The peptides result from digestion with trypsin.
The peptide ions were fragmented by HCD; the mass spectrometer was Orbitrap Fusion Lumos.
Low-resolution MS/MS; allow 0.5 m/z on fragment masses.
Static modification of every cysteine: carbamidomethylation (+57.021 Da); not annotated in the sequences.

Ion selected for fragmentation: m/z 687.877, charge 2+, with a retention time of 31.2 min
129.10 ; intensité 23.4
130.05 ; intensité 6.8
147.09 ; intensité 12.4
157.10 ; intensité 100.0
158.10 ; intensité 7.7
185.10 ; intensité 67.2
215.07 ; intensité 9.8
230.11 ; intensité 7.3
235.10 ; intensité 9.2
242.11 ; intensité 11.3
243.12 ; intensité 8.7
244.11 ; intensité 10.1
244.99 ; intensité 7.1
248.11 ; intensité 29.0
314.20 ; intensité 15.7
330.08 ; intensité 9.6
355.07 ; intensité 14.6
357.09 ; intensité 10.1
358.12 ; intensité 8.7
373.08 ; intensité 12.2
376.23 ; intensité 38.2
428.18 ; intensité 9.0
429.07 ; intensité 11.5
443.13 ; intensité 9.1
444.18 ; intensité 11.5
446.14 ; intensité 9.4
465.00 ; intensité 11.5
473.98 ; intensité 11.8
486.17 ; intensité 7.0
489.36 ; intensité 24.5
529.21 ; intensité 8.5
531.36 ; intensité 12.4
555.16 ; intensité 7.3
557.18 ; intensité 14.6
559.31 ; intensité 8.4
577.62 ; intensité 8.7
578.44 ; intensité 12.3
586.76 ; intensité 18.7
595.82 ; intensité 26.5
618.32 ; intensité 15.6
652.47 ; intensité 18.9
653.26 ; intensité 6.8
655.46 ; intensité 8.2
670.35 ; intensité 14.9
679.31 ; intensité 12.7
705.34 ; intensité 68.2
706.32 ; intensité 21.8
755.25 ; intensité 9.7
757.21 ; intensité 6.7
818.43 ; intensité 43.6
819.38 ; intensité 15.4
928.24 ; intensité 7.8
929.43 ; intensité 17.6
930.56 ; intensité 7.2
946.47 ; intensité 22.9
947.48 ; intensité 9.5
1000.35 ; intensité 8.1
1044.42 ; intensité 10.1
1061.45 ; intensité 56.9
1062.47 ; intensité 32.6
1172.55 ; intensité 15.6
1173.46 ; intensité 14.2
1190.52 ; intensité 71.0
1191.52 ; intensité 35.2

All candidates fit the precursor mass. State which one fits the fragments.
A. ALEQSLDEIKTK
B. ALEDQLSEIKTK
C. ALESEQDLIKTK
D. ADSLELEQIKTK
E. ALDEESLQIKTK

Best fit: B

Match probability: 0.99
Peak annotations: a2 at 157.10 | y10 at 1190.52 | y6 at 705.34 | b2 at 185.10 | y9 at 1061.45 | y7 at 818.43 | y3 at 376.23 | y10 isotope at 1191.52 | y9 isotope at 1062.47 | y2 at 248.11 | y10^2 at 595.82 | y4 at 489.36 | y1-H2O at 129.10 | y8 at 946.47 | y6 isotope at 706.32 | y11^2 at 652.47 | y8-NH3 at 929.43 | b3 at 314.20 | y5 at 618.32 | y10-H2O at 1172.55 | y7 isotope at 819.38 | b6 at 670.35 | b5 at 557.18 | y10-H2O isotope at 1173.46 | y1 at 147.09 | y9^2 at 531.36 | y8^2 at 473.98 | b4 at 429.07 | y8 isotope at 947.48 | a5 at 529.21 | y2-H2O at 230.11 | y8-NH3 isotope at 930.56 | b7 at 757.21